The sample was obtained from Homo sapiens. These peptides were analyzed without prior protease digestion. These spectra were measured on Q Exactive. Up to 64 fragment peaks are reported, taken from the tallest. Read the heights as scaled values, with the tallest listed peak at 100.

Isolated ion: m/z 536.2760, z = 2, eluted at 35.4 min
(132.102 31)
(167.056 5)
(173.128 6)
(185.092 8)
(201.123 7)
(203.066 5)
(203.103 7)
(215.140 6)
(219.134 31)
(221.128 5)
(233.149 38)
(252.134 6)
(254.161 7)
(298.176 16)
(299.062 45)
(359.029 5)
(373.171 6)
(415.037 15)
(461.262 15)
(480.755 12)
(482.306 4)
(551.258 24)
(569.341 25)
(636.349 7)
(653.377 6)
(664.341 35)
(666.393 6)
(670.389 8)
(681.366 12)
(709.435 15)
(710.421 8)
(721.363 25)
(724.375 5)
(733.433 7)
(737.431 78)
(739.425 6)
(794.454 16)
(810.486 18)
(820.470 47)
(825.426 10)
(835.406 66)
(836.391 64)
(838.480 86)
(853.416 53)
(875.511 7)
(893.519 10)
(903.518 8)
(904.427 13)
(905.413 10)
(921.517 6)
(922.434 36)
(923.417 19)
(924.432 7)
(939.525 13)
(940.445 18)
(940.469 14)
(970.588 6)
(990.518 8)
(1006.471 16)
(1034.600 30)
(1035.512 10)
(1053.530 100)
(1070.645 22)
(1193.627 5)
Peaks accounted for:
132.102	y1 +L
219.134	y2 +S
681.366	b6
853.416	b8 +GD
940.445	b9 +S
201.123	y2-H2O
373.171	y4-H2O
551.258	b5-NH3
664.341	b6-NH3
721.363	b7-NH3
835.406	b8-H2O
836.391	b8-NH3
922.434	b9-H2O
923.417	b9-NH3
653.377	a6
825.426	a8
Interpretation: QPRDALGDSL
Confidence in the match: good, 90%
Could also be: -
Mods: none
Formula: C44H74N14O17
Mass error: +1.7 ppm
Explained intensity: 35%
Bonds covered: 3 of 9
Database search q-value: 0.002
From protein: PALM2-AKAP2 fusion protein (PALM2AKAP2, Q9Y2D5)
Position in protein: 369-378